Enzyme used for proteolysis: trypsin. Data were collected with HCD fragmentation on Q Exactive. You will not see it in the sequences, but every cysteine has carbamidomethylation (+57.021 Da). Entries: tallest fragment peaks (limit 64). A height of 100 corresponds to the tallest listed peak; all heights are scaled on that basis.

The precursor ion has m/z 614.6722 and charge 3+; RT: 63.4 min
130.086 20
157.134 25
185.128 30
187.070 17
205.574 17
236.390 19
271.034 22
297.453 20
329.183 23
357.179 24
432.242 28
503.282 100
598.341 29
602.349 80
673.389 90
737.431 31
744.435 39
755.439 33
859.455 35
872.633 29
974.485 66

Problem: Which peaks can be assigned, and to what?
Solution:
- y4+, 432.242
- y5+ +A, 503.282
- y6+ +V, 602.349
- y7+ +A, 673.389
- y8+ +A, 744.435
- y9+ +D, 859.455
- y10+ +D, 974.485
- b2+ +LA, 185.128
- b7+, 755.439
- y1-NH3+, 130.086
- b7-H2O+, 737.431
- a2+, 157.134
- int(DA), 187.070
- int(DAAV), 357.179

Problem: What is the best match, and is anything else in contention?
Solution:
- LALGTWLIDDAAVADAVK (prob. 99%)

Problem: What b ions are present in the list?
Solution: b2 and b7.

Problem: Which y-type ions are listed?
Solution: y4, y5, y6, y7, y8, y9 and y10.

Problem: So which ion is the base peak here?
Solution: Peak m/z 503.282 -> y5+: the last 5 residues (ADAVK), charge 1+.